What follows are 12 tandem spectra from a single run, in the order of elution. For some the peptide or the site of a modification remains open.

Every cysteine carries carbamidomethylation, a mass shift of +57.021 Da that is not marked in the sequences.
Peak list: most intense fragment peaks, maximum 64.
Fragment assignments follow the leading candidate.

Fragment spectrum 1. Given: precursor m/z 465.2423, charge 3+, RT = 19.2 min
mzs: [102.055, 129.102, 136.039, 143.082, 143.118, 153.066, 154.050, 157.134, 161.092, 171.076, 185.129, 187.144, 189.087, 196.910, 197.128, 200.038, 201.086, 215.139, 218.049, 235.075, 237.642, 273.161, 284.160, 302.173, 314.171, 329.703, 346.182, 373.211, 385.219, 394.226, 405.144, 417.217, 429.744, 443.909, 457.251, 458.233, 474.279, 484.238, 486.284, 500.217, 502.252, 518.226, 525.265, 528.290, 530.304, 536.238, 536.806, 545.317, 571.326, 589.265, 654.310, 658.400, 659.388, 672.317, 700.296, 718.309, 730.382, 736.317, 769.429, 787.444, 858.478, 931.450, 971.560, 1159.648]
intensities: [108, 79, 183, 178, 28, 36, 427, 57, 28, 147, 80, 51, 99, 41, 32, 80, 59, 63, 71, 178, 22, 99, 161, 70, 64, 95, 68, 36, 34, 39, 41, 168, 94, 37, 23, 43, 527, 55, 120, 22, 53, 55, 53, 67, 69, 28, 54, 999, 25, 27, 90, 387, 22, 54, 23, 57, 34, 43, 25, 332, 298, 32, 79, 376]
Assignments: imm(E) at 102.055 | y1-18 at 129.102 | internal-LA-28 at 157.134 | internal-ST-28 at 161.092 | b2-64 at 171.076 | internal-LA at 185.129 | internal-TL-28 at 187.144 | internal-ST at 189.087 | internal-TL-18 at 197.128 | internal-AE at 201.086 | internal-TL at 215.139 | b2 at 235.075 | y4^2+ at 237.642 | y5^2+ at 273.161 | internal-STL-18 at 284.160 | internal-STL at 302.173 | internal-LAE at 314.171 | y6^2+ at 329.703 | y7-18^2+ at 385.219 | y7^2+ at 394.226 | b4-18 at 405.144 | y8^2+ at 429.744 | precursor-64^3+ at 443.909 | y4-17 at 457.251 | y4 at 474.279 | y9^2+ at 486.284 | b5-18 at 518.226 | y5-17 at 528.290 | b5 at 536.238 | y10^2+ at 536.806 | y5 at 545.317 | y11-18^2+ at 571.326 | b6-18 at 589.265 | y6 at 658.400 | b7-64 at 672.317 | b7-18 at 718.309 | b7 at 736.317 | y7-18 at 769.429 | y7 at 787.444 | y8 at 858.478 | y9 at 971.560 | y11 at 1159.648
Sequences that fit:
1. SM[+15.9949]STLAEIAGNRK | 99%
Elemental formula: C56H100N18O21S
Backbone bonds with an ion: 8 of 12

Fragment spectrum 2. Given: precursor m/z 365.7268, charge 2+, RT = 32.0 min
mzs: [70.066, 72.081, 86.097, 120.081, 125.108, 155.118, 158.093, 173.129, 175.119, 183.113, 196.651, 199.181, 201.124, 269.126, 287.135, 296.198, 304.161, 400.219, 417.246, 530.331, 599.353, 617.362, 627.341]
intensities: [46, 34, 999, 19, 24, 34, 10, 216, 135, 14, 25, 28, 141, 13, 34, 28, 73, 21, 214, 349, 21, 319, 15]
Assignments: imm(L/I) at 86.097 | a2 at 173.129 | b2-18 at 183.113 | b2 at 201.124 | b3-18 at 296.198 | y4-17 at 400.219 | y4 at 417.246 | y5 at 530.331 | y6-18 at 599.353 | y6 at 617.362
Sequences that fit:
1. ISIAQAK | 70%
2. LSIAQAK | 20%

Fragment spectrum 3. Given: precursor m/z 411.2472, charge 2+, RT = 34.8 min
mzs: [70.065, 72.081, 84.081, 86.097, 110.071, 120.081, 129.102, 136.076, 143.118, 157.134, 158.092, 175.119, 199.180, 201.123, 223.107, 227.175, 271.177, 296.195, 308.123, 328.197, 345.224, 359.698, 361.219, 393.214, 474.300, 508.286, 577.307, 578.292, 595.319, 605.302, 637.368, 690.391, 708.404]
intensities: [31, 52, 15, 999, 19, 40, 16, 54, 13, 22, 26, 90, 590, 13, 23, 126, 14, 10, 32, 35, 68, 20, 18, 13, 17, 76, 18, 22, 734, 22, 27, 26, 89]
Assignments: imm(L/I) at 86.097 | imm(Y) at 136.076 | y1-17 at 158.092 | y1 at 175.119 | a2 at 199.180 | internal-LS at 201.123 | b2 at 227.175 | y2-17 at 271.177 | b3-18 at 296.195 | internal-SYG at 308.123 | y3-17 at 328.197 | y3 at 345.224 | y4 at 508.286 | y5-18 at 577.307 | y5-17 at 578.292 | y5 at 595.319 | y6-18 at 690.391 | y6 at 708.404
Sequences that fit:
1. LLSYGLR | 99%
Elemental formula: C38H64N10O10
Backbone bonds with an ion: 5 of 6

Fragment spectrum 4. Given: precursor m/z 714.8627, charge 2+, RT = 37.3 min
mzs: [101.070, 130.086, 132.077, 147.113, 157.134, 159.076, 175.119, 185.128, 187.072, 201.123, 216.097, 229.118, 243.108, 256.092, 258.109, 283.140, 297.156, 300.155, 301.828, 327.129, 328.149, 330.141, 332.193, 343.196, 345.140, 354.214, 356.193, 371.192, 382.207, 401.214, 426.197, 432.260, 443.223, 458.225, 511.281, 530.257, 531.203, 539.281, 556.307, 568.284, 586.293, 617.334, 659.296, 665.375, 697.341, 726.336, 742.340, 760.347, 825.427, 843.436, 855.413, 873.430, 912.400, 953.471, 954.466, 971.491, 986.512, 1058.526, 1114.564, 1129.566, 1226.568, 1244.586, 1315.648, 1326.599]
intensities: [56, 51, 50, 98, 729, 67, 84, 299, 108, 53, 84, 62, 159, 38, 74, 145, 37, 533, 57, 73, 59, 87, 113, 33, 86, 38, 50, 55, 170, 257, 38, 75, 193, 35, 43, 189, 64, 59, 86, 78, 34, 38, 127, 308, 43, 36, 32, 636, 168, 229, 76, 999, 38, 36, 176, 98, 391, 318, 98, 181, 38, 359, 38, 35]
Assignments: imm(Q) at 101.070 | y1-17 at 130.086 | y1 at 147.113 | a2 at 157.134 | b2 at 185.128 | internal-PGQ at 283.140 | b3 at 300.155 | internal-SQE-18 at 327.129 | a4 at 343.196 | internal-SQE at 345.140 | b4 at 371.192 | internal-PGQV at 382.207 | y3 at 432.260 | b5 at 458.225 | internal-PGQVW at 568.284 | y5 at 617.334 | y7-18 at 825.427 | y7 at 843.436 | y8-17 at 954.466 | y8 at 971.491 | y9 at 1058.526 | y10 at 1129.566 | y11 at 1244.586
Sequences that fit:
1. AIDASQEPGQVWK | 99%
Elemental formula: C63H97N17O21
Backbone bonds with an ion: 8 of 12

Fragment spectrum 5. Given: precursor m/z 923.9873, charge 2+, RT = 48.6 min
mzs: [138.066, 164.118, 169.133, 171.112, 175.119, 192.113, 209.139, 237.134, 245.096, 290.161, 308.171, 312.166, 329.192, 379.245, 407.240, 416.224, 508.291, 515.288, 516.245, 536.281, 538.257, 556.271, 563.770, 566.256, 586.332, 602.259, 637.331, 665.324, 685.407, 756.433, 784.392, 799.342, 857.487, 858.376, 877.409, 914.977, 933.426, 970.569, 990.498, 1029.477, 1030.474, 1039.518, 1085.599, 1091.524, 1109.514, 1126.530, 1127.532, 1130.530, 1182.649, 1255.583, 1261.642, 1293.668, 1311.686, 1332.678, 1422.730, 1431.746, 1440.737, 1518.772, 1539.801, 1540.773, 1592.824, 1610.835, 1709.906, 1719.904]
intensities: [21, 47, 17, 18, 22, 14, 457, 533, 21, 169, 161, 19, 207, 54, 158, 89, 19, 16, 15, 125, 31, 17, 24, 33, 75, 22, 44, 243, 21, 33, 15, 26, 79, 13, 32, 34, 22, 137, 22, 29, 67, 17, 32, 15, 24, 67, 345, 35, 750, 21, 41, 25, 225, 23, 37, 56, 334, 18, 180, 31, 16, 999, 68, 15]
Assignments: internal-VA at 171.112 | y1 at 175.119 | a2 at 209.139 | b2 at 237.134 | b3-18 at 290.161 | b3 at 308.171 | y3-17 at 312.166 | y3 at 329.192 | a4 at 379.245 | b4 at 407.240 | y4 at 416.224 | a5 at 508.291 | y5 at 515.288 | b5 at 536.281 | y6 at 586.332 | a6 at 637.331 | b6 at 665.324 | y7 at 685.407 | y8 at 756.433 | y9 at 857.487 | b8 at 877.409 | precursor-18^2+ at 914.977 | y10 at 970.569 | b9 at 990.498 | y11 at 1085.599 | b10 at 1091.524 | y12 at 1182.649 | b12 at 1261.642 | y13-18 at 1293.668 | y13 at 1311.686 | b13 at 1332.678 | y14-18 at 1422.730 | b14 at 1431.746 | y14 at 1440.737 | b15 at 1518.772 | y15 at 1539.801 | y16-18 at 1592.824 | y16 at 1610.835 | y17 at 1709.906
Sequences that fit:
1. HVAVEEPDITAVAVSPGR | 99%
Elemental formula: C80H131N23O27
Backbone bonds with an ion: 16 of 17

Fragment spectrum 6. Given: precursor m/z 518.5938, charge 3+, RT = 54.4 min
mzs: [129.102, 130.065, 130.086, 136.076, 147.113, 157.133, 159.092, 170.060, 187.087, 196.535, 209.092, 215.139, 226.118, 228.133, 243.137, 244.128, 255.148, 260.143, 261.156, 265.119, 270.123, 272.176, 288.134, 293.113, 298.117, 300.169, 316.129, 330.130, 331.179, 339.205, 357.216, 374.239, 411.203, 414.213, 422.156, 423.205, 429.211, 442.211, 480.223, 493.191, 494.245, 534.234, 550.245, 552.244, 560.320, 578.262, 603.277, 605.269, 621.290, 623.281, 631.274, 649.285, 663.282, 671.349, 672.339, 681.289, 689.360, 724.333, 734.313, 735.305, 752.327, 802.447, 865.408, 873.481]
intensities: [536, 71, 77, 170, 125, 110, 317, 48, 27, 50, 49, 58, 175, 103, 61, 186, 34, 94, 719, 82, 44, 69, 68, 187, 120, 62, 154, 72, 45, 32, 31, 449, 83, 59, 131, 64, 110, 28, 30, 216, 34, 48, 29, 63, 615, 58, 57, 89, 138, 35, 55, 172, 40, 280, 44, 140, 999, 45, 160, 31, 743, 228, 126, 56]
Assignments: y1-18 at 129.102 | y1-17 at 130.086 | imm(Y) at 136.076 | y1 at 147.113 | imm(W) at 159.092 | internal-LN at 228.133 | y2-17 at 244.128 | b2 at 260.143 | y2 at 261.156 | internal-YE-28 at 265.119 | internal-WL-28 at 272.176 | internal-EW-28 at 288.134 | internal-YE at 293.113 | internal-EW-18 at 298.117 | internal-WL at 300.169 | internal-EW at 316.129 | internal-EEA at 330.130 | y3-17 at 357.216 | y3 at 374.239 | internal-IEW-18 at 411.203 | internal-WLN at 414.213 | internal-YEE at 422.156 | b3 at 423.205 | internal-IEW at 429.211 | internal-YEEA at 493.191 | b4-18 at 534.234 | b4 at 552.244 | y4 at 560.320 | b5-18 at 663.282 | y5-18 at 671.349 | y5-17 at 672.339 | b5 at 681.289 | y5 at 689.360 | a6 at 724.333 | b6-18 at 734.313 | b6-17 at 735.305 | b6 at 752.327 | y6 at 802.447 | b7 at 865.408 | y7 at 873.481
Sequences that fit:
1. MKYEEAIEWLNK | 99%
Elemental formula: C71H108N16O21S
Backbone bonds with an ion: 10 of 11

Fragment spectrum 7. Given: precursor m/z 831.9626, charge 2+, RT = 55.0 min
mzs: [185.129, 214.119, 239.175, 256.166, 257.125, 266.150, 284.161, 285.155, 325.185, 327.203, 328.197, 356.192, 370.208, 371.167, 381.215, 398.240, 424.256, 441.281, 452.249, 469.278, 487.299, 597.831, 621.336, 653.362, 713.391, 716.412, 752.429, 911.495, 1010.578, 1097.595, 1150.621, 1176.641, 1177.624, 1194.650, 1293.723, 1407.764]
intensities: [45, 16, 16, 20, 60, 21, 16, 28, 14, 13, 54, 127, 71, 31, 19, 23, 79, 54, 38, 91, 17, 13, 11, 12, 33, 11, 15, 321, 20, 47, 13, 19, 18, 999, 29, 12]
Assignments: b2 at 185.129 | internal-NV at 214.119 | b3 at 256.166 | internal-AAN at 257.125 | internal-VPS-18 at 266.150 | internal-VPS at 284.161 | internal-ANV at 285.155 | internal-AANV at 356.192 | b4 at 370.208 | internal-PSVP at 381.215 | a5 at 441.281 | b5-17 at 452.249 | b5 at 469.278 | y4 at 487.299 | y11^2+ at 597.831 | b7 at 653.362 | y6 at 713.391 | b8 at 752.429 | y8 at 911.495 | y10 at 1097.595 | y11-17 at 1177.624 | y11 at 1194.650 | y12 at 1293.723 | y13 at 1407.764
Sequences that fit:
1. IAANVPSVPTPEIQAR | 99%
Elemental formula: C73H123N21O23
Backbone bonds with an ion: 9 of 15

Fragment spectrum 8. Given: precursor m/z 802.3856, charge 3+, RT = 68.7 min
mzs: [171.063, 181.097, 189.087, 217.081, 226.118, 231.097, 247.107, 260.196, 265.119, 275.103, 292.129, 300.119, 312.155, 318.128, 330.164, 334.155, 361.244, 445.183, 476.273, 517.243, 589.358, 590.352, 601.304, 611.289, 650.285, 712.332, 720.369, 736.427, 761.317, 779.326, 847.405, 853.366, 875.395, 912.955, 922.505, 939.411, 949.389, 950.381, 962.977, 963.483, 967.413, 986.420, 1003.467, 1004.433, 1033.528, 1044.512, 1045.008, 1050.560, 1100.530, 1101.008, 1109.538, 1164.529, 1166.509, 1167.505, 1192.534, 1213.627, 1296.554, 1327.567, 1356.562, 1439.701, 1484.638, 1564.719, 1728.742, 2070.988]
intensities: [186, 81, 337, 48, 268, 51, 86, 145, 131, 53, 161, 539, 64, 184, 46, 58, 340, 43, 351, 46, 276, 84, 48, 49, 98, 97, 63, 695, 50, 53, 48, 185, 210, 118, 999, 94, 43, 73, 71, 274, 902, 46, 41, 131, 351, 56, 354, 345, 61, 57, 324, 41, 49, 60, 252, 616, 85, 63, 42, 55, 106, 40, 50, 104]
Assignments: b2 at 189.087 | internal-TD at 217.081 | internal-PQ at 226.118 | internal-TE at 231.097 | internal-YT-18 at 247.107 | y2 at 260.196 | internal-YT at 265.119 | internal-QY at 292.129 | b3-18 at 300.119 | internal-IDT-18 at 312.155 | b3 at 318.128 | internal-IDT at 330.164 | internal-WF at 334.155 | y3 at 361.244 | y4 at 476.273 | internal-PQYQ at 517.243 | y5 at 589.358 | y6 at 736.427 | b7 at 853.366 | y7 at 922.505 | a8 at 939.411 | b8-18 at 949.389 | b8-17 at 950.381 | y15^2+ at 962.977 | b8 at 967.413 | y8-17 at 1033.528 | y16^2+ at 1044.512 | y8 at 1050.560 | y17-17^2+ at 1100.530 | a10 at 1164.529 | b10 at 1192.534 | y9 at 1213.627 | y16-17 at 2070.988
Sequences that fit:
1. STEYTDRNPQYQWFIDTLK | 99%
Elemental formula: C109H157N27O35
Backbone bonds with an ion: 13 of 18

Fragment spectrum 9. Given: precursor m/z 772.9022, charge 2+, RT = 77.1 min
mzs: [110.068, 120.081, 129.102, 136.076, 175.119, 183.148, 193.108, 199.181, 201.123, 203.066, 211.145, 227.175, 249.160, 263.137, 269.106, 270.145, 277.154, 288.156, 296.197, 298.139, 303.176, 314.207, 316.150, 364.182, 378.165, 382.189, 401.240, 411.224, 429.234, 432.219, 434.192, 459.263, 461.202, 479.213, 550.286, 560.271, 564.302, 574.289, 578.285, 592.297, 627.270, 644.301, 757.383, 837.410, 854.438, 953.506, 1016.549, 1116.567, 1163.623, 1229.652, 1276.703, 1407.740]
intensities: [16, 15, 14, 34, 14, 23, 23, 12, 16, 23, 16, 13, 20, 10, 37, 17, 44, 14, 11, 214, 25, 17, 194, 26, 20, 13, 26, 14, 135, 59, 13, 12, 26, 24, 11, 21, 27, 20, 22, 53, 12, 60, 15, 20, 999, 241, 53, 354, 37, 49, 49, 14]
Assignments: imm(F) at 120.081 | y1 at 175.119 | b2 at 269.106 | y3 at 303.176 | b3-18 at 364.182 | b3 at 382.189 | y9 at 1016.549 | y10 at 1163.623 | y11 at 1276.703 | y12 at 1407.740
Sequences that fit:
1. HMIFPLLEFNAGR | 90%
Elemental formula: C72H109N19O17S
Backbone bonds with an ion: 6 of 12

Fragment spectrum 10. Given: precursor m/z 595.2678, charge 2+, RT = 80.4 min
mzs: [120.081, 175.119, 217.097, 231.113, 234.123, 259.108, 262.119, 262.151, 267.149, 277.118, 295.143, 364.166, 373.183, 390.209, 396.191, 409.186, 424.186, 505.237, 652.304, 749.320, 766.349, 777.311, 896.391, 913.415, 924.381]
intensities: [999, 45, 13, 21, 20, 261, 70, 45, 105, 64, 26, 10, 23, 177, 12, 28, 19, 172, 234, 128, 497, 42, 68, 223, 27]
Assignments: imm(F) at 120.081 | y1 at 175.119 | internal-FN-28 at 234.123 | b2-18 at 259.108 | internal-FN at 262.119 | y2 at 262.151 | internal-FF-28 at 267.149 | b2 at 277.118 | internal-FF at 295.143 | y3-17 at 373.183 | y3 at 390.209 | a3 at 396.191 | internal-FFN at 409.186 | b3 at 424.186 | y4 at 505.237 | y5 at 652.304 | y6-17 at 749.320 | y6 at 766.349 | y7-17 at 896.391 | y7 at 913.415
Sequences that fit:
1. [+42.0106]-SFFNFDQSR | 99%
Elemental formula: C54H72N14O17
Backbone bonds with an ion: 7 of 8

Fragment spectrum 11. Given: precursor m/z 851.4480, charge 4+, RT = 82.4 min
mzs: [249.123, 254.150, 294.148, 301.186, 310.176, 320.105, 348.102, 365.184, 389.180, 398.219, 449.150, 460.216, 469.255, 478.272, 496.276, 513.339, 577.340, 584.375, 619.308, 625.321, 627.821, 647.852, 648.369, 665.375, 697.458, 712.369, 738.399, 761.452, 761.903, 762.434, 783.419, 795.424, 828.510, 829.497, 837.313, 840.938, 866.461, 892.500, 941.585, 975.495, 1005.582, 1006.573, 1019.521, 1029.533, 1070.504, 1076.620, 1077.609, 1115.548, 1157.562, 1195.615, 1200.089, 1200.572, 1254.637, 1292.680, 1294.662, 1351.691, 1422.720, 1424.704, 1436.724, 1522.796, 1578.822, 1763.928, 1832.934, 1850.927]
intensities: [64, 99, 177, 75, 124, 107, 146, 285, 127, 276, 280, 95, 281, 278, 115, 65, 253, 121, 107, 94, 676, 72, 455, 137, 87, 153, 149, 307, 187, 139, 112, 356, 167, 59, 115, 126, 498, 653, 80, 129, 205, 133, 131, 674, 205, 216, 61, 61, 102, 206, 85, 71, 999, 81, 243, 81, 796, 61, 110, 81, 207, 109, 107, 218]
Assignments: y2 at 294.148 | y3-64 at 301.186 | y3 at 365.184 | b3 at 398.219 | b4 at 469.255 | y4 at 478.272 | y5-64 at 513.339 | y5 at 577.340 | y6-64 at 584.375 | b12^2+ at 647.852 | y6 at 648.369 | b6 at 665.375 | y7-64 at 697.458 | y7 at 761.452 | y8 at 892.500 | y9-64 at 941.585 | b20-17^2+ at 975.495 | y9 at 1005.582 | y10 at 1076.620 | b11 at 1195.615 | y12 at 1292.680 | b12 at 1294.662 | b13 at 1351.691 | b14 at 1422.720 | y14 at 1436.724 | b16 at 1578.822 | b19-17 at 1850.927
Sequences that fit:
1. LFHAPVKDSEAVGAVGTSTVGSSEAIMLAVLAM[+15.9949]K | 99%
Elemental formula: C149H248N38O48S2
Backbone bonds with an ion: 19 of 33

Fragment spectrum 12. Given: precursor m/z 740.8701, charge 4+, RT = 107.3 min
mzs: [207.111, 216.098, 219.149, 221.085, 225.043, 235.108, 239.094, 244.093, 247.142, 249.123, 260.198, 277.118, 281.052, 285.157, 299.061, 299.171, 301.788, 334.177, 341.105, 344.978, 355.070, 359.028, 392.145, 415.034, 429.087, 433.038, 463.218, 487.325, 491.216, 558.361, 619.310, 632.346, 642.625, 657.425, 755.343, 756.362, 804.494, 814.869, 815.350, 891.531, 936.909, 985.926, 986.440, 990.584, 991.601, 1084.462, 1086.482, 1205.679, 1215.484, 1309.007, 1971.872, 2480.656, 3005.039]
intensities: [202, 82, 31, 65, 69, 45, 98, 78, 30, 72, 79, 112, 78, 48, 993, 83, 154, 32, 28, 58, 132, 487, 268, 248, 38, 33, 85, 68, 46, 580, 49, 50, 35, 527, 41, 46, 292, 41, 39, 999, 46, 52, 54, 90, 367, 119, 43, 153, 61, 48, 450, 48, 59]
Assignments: a2 at 216.098 | b2 at 244.093 | y2 at 260.198 | internal-VAN at 285.157 | internal-ANI at 299.171 | internal-VSF at 334.177 | internal-FED at 392.145 | y4 at 487.325 | y5 at 558.361 | y6 at 657.425 | b6 at 755.343 | y7 at 804.494 | y8 at 891.531 | b16^2+ at 985.926 | y9 at 990.584 | b9 at 1084.462
Sequences that fit:
1. NELNHFDVDMHKFEDVVSFVANIIK | 90%
Elemental formula: C134H202N34O40S
Backbone bonds with an ion: 10 of 24

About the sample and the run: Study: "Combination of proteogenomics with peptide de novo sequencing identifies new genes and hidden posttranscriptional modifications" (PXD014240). Species sampled: Sordaria macrospora. Recorded for this sample: strain: R19027 (wild type); genotype: wild type; genome: PRJNA391581; material: mycelium; time: 7 days; medium: BMM liquid medium; method: trypsin digestion, pH 8. Enzyme used for proteolysis: trypsin.